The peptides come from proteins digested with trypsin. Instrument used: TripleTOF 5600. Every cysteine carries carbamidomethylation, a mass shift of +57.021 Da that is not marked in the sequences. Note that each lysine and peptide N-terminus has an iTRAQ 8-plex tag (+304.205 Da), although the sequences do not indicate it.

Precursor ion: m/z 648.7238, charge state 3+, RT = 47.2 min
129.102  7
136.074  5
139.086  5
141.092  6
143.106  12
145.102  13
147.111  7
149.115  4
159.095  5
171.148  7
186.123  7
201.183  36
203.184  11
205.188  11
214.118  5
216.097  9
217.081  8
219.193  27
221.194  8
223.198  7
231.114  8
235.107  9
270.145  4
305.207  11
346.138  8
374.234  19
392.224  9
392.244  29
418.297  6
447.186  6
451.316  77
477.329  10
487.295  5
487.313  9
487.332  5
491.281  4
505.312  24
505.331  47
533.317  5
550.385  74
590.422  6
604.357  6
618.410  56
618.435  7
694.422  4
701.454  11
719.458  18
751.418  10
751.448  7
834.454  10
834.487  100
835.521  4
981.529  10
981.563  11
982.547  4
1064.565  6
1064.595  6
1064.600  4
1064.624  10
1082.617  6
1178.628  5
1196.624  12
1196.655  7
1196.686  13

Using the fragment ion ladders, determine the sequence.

Precursor record: m/z 648.7238 | charge 3+ | neutral mass 1943.150 Da.

The b series goes from the N-terminus, and its starting value is a proton (1.007):
b1 392.244: +391.237 = S with the terminal +304.21
b2 505.331: +113.087 = L/I
b3 618.410: +113.079 = L/I
b4 719.458: +101.048 = T
b5 834.487: +115.029 = D
b6 981.563: +147.076 = F
b7 1082.617: +101.054 = T
b8 1196.655: +114.038 = N
The last b ion falls 729.49 short of MH+ minus water, which corresponds to a gap, not read here

What the steps support is SLLTDFTN<729.49>; they leave the rest open. Any L could be I.

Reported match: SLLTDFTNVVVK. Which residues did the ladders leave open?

The gap of 729.49 is VVVK[iTRAQ8plex], calculated 729.506.
Its calculated mass is 1943.155 Da, and the precursor gives 1943.150.

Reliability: near certain
Ions assigned: 451.316 = y1+ | 550.385 = y2+ | 392.244 = b1+ | 505.331 = b2+ | 618.410 = b3+ | 719.458 = b4+ | 834.487 = b5+ | 981.563 = b6+ | 1082.617 = b7+ | 1196.655 = b8+ | 604.357 = y8-H2O++ | 487.313 = b2-H2O+ | 701.454 = b4-H2O+ | 1064.595 = b7-H2O+ | 1178.628 = b8-H2O+ | 477.329 = a2+ | 590.422 = a3+ | 186.123 = int. NV-CO | 214.118 = int. NV | 216.097 = int. TN | 217.081 = int. TD